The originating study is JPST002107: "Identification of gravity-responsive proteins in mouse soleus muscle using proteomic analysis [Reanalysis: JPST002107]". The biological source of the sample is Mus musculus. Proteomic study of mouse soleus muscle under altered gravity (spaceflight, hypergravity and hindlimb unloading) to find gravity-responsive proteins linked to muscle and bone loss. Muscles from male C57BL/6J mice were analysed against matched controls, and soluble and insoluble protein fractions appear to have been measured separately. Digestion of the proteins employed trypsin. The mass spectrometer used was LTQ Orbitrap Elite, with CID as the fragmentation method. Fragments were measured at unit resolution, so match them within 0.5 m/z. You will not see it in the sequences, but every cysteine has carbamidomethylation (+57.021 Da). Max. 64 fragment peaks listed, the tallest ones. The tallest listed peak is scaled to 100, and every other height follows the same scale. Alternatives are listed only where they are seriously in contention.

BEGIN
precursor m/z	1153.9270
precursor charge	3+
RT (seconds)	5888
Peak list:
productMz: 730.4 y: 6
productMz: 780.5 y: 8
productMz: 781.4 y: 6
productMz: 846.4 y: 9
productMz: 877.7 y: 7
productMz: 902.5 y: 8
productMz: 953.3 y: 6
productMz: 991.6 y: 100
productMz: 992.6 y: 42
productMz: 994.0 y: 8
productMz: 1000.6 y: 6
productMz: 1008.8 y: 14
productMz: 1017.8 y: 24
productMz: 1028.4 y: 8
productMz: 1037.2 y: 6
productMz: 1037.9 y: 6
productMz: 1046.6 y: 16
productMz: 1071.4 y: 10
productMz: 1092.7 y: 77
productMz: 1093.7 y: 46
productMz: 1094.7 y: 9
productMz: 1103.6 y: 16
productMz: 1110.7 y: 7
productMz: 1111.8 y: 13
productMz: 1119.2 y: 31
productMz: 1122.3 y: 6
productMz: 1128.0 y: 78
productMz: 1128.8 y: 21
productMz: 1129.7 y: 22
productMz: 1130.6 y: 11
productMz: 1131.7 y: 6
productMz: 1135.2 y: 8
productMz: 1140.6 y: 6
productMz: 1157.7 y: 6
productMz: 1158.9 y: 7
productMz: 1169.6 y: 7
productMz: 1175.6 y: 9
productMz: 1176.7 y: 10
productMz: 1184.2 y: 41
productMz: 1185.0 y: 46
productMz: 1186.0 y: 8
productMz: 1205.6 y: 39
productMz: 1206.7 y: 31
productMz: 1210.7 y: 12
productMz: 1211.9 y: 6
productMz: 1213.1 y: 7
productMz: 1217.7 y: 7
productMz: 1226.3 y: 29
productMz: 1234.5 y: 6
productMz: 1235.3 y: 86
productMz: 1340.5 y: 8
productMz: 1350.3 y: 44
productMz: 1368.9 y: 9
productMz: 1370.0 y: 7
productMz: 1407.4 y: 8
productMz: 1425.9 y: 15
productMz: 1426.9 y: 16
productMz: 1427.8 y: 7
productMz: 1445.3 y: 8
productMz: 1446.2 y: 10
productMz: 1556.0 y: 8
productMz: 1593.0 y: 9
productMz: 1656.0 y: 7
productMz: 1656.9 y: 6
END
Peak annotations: 780.5 -> y6 | 991.6 -> y8 +PN | 1092.7 -> y9 +T | 1205.6 -> y10 +I | 1368.9 -> y11 +Y | 1425.9 -> y12 +G | 1656.0 -> y14 +TE | 1103.6 -> y19^2+ | 846.4 -> b15^2+ | 1046.6 -> b19^2+ | 1128.0 -> b20^2+ +Y | 1185.0 -> b21^2+ +I | 1235.3 -> b22^2+ +T | 1446.2 -> b26^2+ | 1593.0 -> b28^2+ +FF | 1140.6 -> b10-H2O | 1119.2 -> b20-H2O^2+ | 1175.6 -> b21-H2O^2+ | 1226.3 -> b22-H2O^2+ | 992.6 -> y8 M+1 | 1093.7 -> y9 M+1 | 1206.7 -> y10 M+1 | 1370.0 -> y11 M+1 | 1426.9 -> y12 M+1 | 1656.9 -> y14 M+1
Proposed sequence: IN(deam)SQRPFNAEPPPELLTEGYITPNPIFFTR
Match probability: 20%
Alternatives: INSQRPFN(deam)AEPPPELLTEGYITPNPIFFTR [15%]; INSQ(deam)RPFNAEPPPELLTEGYITPNPIFFTR [10%]; INSQRPFNAEPPPELLTEGYITPN(deam)PIFFTR [5%]; another sequence or form [50%]
Precursor neutral mass: 3458.759 Da